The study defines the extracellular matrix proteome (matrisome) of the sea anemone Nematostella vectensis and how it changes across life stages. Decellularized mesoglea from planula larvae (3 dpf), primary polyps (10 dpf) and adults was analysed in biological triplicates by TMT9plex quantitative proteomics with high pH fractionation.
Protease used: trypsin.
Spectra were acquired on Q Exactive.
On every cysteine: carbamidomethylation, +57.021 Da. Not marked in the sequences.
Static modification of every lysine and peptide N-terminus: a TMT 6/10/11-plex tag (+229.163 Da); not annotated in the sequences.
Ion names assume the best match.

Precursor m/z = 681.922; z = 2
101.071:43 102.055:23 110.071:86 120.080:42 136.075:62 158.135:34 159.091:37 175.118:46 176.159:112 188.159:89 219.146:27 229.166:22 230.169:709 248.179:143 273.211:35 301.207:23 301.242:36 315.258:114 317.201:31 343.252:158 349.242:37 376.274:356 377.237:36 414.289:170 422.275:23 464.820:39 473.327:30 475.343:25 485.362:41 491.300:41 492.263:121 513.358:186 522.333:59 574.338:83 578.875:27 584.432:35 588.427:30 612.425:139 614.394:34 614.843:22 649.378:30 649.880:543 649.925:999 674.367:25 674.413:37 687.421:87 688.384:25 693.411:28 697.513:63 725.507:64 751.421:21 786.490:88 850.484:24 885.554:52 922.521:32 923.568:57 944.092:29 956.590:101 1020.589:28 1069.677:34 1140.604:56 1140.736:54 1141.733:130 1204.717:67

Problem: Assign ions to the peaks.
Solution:
- y1 +K, 376.274
- y2 +D, 491.300
- y4 +IM[+15.9949], 751.421
- y5 +V, 850.484
- y7 +AV, 1020.589
- b1 +I, 343.252
- b2 +A, 414.289
- b3 +V, 513.358
- b4 +V, 612.425
- b5 +I, 725.507
- y3-CH4SO, 574.338
- y4-CH4SO, 687.421
- y5-CH4SO, 786.490
- y6-CH4SO, 885.554
- y7-CH4SO, 956.590
- b7-CH4SO, 923.568
- a1, 315.258
- a3, 485.362
- a4, 584.432
- a5, 697.513
- precursor-CH4SO++, 649.925
- cleaved tag, 230.169

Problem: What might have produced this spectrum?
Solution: IAVVIM[+15.9949]DK
Reliability: near certain, 99%

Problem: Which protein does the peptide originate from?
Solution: VWFA domain-containing protein (NEMVEDRAFT_v1g207953, A7S7E3), residues 7488 to 7495.